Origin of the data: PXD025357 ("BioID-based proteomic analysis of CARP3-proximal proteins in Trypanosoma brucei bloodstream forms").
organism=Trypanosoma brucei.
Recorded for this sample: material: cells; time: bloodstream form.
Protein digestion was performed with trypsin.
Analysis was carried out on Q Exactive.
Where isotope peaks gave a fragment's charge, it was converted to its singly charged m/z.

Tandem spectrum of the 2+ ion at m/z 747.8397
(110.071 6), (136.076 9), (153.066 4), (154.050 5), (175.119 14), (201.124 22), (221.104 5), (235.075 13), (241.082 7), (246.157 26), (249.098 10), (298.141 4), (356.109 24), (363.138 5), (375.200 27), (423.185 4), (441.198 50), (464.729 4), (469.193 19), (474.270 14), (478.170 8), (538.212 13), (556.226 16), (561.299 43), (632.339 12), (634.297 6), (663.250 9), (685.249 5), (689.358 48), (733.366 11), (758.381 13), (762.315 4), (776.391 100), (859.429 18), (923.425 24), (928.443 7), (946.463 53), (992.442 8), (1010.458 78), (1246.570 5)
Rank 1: (-17.03)-QHNDANVVC(+57.02)LGER, secure
Modified residues: cyclisation to pyroglutamate on the N-terminus and carbamidomethylation on C9; Calculated mass: 1493.6681 Da; Mass error: -2.2 ppm; Backbone bonds with an ion: 9 of 12; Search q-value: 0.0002
Ion assignments: y1 175.119 | y4 474.270 | y5 634.297 | y6 733.366 | y8 946.463 | y11 1246.570 | b2 249.098 | b3 363.138 | b4 478.170 | b6 663.250 | b7 762.315 | y8-H2O^2+ 464.729 | a2 221.104 | Imm-H 110.071